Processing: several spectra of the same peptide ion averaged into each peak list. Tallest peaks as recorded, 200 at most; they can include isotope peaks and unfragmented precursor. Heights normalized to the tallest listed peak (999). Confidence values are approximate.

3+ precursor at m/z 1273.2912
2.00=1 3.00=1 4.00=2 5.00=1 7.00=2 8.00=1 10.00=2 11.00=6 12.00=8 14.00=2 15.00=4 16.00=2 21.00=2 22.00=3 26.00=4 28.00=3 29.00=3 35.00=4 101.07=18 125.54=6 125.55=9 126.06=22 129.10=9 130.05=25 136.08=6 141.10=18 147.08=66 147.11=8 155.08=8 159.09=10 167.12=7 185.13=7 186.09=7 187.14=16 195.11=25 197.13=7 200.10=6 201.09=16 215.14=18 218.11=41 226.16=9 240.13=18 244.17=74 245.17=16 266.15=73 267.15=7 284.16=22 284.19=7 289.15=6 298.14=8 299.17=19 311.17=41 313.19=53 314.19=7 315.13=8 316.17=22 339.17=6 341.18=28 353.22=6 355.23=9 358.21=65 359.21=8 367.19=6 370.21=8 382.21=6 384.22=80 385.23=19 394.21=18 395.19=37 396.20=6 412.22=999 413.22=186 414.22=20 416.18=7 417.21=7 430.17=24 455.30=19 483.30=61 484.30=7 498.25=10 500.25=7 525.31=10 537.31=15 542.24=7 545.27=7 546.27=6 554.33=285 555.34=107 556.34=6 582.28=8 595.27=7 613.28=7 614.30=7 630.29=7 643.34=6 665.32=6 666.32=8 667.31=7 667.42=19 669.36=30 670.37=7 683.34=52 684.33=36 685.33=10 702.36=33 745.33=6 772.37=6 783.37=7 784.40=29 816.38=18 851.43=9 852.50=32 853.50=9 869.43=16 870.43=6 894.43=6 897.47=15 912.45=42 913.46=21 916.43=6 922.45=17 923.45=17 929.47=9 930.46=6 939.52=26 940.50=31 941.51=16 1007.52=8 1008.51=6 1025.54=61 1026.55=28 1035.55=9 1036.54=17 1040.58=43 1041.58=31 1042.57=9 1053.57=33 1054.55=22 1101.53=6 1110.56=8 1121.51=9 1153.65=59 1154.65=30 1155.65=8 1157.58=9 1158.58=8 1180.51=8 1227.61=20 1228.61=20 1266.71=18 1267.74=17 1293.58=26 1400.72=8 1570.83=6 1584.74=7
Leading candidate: ALQAVWDQIMAPSTAAATTSVATDDVHPEVTDIPPAQ [highly likely]
Molecular formula: C166H261N43O58S
Calculated monoisotopic mass: 3816.8516 Da
Share of listed intensity explained: 54%
Bond coverage: 13 of 36
From protein: Protein YhjJ (yhjJ, P37648)
Organism: Escherichia coli
Order not fixed by the main ion series: A1-L2, M10-A11, P12-D32
Fragment annotation:
- imm. Q, 101.07
- y1-NH3, 130.05
- y1, 147.08
- imm. W, 159.09
- b2-H2O, 167.12
- b2, 185.13
- int(PP), 195.11
- y2-H2O, 200.10
- y2-NH3, 201.09
- y2, 218.11
- int(PPA), 266.15
- int(PPA) 13C, 267.15
- y3-NH3, 298.14
- int(QAV), 299.17
- b3, 313.19
- b3 13C, 314.19
- int(IMA), 316.17
- b4-NH3, 367.19
- b4, 384.22
- b4 13C, 385.23
- y4-H2O, 394.21
- y4-NH3, 395.19
- y4-NH3 13C, 396.20
- y4, 412.22
- int(IMAP), 413.22
- int(IMAP) 13C, 414.22
- int(WDQ), 430.17
- a5, 455.30
- b5, 483.30
- b5 13C, 484.30
- y5, 525.31
- int(PEVTD), 542.24
- b6, 669.36
- b6 13C, 670.37
- b7, 784.40
- b8, 912.45
- b8 13C, 913.46
- b9-H2O, 1007.52
- b9-NH3, 1008.51
- b9, 1025.54
- b9 13C, 1026.55
- b11, 1227.61
- b11 13C, 1228.61

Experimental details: The analysed material came from Escherichia coli. Fragmentation was done with HCD.